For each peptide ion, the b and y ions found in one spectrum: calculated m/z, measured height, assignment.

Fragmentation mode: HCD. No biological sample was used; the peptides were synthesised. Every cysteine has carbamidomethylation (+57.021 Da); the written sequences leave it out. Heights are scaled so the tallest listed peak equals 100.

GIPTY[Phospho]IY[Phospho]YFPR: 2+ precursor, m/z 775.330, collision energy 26
171.1128,2 b2;
272.1717,2 y2;
419.2401,2 y3;
690.2773,100 y9^2+;
825.3331,2 y5;
938.4172,2 y6;
1181.4469,3 y7;
1282.4945,1 y8;
1379.5472,3 y9

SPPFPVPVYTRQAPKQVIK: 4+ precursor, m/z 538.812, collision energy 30
147.1128,3 y1;
185.0921,29 b2;
260.1969,2 y2;
282.1448,5 b3;
359.2653,1 y3;
429.2133,9 b4;
487.3239,1 y4;
509.9717,31 y13^3+;
526.2660,8 b5;
542.9945,1 y14^3+;
575.3455,19 y15^3+;
584.8617,1 y10^2+;
624.3682,12 y16^3+;
625.3344,5 b6;
656.7192,14 y17^3+;
666.3933,10 y11^2+;
689.0701,2 y18^3+;
712.4716,2 y6;
715.9276,5 y12^2+;
764.4539,95 y13^2+;
813.9882,5 y14^2+;
862.5145,100 y15^2+;
936.0487,4 y16^2+

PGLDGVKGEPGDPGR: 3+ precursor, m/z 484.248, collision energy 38
155.0815,15 b2;
175.1190,10 y1;
268.1656,3 b3;
299.6508,7 y6^2+;
329.1932,100 y3;
383.1925,6 b4;
440.2140,3 b5;
456.7303,3 y9^2+;
501.2416,5 y5;
539.2824,3 b6;
598.2944,20 y6;
677.3415,1 y14^2+;
727.3369,1 y7;
784.3584,10 y8;
912.4534,3 y9

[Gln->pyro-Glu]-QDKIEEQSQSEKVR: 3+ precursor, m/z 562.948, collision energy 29
175.1190,17 y1;
201.6448,7 y3^2+;
227.0663,2 b2;
266.1661,2 y4^2+;
274.1874,12 y2;
309.6821,18 y5^2+;
355.1612,15 b3;
363.6689,4 b6^2+;
373.7114,10 y6^2+;
402.2823,19 y3;
417.2274,32 y7^2+;
427.6982,6 b7^2+;
468.2453,53 b4;
471.2142,12 b8^2+;
481.2567,20 y8^2+;
531.3250,25 y4;
535.2435,2 b9^2+;
545.7780,36 y9^2+;
578.7595,4 b10^2+;
597.2878,32 b5;
610.2993,100 y10^2+;
618.3569,93 y5;
666.8413,44 y11^2+;
707.3282,3 b12^2+;
726.3304,23 b6;
746.4155,21 y6;
756.8625,4 b13^2+;
833.4476,26 y7;
854.3890,13 b7;
941.4211,7 b8;
961.5061,2 y8;
1069.4796,2 b9;
1285.5543,2 b11

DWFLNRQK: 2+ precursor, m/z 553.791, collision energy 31
147.1128,24 y1;
275.1714,5 y2;
302.1135,88 b2;
329.7034,3 y5^2+;
403.2376,52 y6^2+;
431.2725,5 y3;
449.1819,21 b3;
496.2773,55 y7^2+;
545.3154,45 y4;
658.3995,73 y5;
805.4679,100 y6;
832.4100,3 b6;
960.4686,6 b7

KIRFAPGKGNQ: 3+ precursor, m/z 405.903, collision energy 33
147.0764,95 y1;
199.6473,2 b3^2+;
261.1194,10 y2;
273.1815,7 b4^2+;
300.6586,49 y6^2+;
308.7001,23 b5^2+;
318.1408,7 y3;
357.2265,16 b6^2+;
385.7372,35 b7^2+;
398.2874,9 b3;
446.2358,10 y4;
449.7847,12 b8^2+;
478.2954,27 b9^2+;
487.7620,20 y9^2+;
503.2572,39 y5;
535.3169,25 b10^2+;
544.3040,100 y10^2+;
600.3100,88 y6;
616.3929,38 b5;
671.3471,3 y7;
770.4672,36 b7

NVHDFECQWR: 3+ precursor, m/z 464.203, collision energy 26
175.1190,28 y1;
214.1186,3 b2;
245.1321,3 y3^2+;
307.1401,2 b5^2+;
325.1474,25 y4^2+;
351.1775,8 b3;
361.1983,96 y2;
371.6614,18 b6^2+;
451.6767,3 b7^2+;
466.2045,27 b4;
489.2568,100 y3;
589.2458,16 y8^2+;
613.2729,45 b5;
649.2875,93 y4;
742.3155,56 b6;
778.3301,8 y5;
902.3461,3 b7;
925.3985,2 y6;
1040.4254,3 y7

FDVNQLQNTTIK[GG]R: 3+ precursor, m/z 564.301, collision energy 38
175.1190,40 y1;
263.1026,70 b2;
362.1711,14 b3;
417.2568,45 y2;
476.2140,14 b4;
530.3409,65 y3;
604.2725,23 b5;
631.3886,100 y4;
717.3566,7 b6;
732.4363,47 y5;
846.4792,80 y6;
974.5378,38 y7;
1087.6218,18 y8;
1215.6804,4 y9